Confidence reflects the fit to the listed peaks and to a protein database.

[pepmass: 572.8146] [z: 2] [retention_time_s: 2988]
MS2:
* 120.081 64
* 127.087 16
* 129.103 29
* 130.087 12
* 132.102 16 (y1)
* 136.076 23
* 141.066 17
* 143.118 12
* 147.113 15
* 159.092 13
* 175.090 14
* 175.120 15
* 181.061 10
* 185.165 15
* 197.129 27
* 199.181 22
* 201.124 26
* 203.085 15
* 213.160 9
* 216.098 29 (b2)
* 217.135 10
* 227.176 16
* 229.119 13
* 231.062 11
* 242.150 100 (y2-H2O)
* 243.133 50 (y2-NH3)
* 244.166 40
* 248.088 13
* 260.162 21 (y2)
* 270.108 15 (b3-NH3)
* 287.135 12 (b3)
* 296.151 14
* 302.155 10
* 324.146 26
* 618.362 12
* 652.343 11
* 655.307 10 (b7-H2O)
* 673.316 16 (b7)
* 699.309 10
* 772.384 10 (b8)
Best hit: SQASGIEVIQL 99%
PTMs: none | Mass error: +1.0 ppm | Share of listed intensity explained: 34% | Bond coverage: 6 of 10 | Protein's organism: Mus musculus | Residues the ladder does not order: S1-Q2, S4-E7

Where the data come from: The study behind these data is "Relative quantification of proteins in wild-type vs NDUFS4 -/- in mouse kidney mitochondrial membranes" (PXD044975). Taxonomy: Mus musculus. Conditions of this sample: material: kidney mitochondrial membranes; genotype: wild type; health: healthy; time: age 4-5 weeks. Proteins were digested with trypsin. MS/MS on Q Exactive HF, fragmentation by HCD.